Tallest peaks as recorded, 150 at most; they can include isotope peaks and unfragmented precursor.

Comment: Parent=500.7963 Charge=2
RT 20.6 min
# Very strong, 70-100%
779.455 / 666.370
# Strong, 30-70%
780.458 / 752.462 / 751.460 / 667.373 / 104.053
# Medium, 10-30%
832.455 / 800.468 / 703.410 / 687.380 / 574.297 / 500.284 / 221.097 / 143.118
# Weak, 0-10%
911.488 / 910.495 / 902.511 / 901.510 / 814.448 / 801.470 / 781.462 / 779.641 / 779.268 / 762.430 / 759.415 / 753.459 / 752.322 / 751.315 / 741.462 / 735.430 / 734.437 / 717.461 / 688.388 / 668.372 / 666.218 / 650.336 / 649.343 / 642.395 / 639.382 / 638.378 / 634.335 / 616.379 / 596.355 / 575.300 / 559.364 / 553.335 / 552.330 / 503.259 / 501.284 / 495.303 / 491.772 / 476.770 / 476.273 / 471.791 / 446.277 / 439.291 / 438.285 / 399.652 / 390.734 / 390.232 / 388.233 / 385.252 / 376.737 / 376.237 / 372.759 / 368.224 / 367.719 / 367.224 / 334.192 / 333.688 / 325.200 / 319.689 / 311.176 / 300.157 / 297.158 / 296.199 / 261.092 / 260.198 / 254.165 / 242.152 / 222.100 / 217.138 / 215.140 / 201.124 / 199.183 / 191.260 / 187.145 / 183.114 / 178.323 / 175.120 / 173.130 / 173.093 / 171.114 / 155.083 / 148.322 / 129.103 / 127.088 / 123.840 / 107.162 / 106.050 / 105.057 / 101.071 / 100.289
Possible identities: {"VTILADGGVR": "90%"}
Modifications: none
Precursor mass error: +6.7 ppm
Explained intensity: 11%
Backbone bonds with an ion: 7 of 9
Precursor neutral mass: 999.578 Da
Order not shown by the fragments: G7-V9
Peak labels: y7 687.38, y6 574.30, y8 800.47, b2 201.12, y4 388.23, b3-H2O 296.20, a2 173.13, y5 503.26, y8 M+1 801.47, y7 M+1 688.39, b2-H2O 183.11, y9 901.51, y6 M+1 575.30, y1 175.12, y9 M+1 902.51
Probable co-eluting peptide: AVESGLSALR (2+), giving b2 171.11, b3 300.16, y4 446.28, y6 616.38, y7 703.41, y8 832.46

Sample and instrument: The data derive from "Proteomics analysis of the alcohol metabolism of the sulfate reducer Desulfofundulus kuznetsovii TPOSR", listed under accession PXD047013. The material is from Desulfofundulus sp. TPOSR. Recorded for this sample: strain: TPOSR (DSM 110707); genome: GCF_011393055.1; material: cells; treatment: lactate (20 mM) as electron donor; time: mid-exponential phase. Proteins were digested with trypsin. Mass spectrometer: Orbitrap Exploris 480. Fragmentation method: HCD.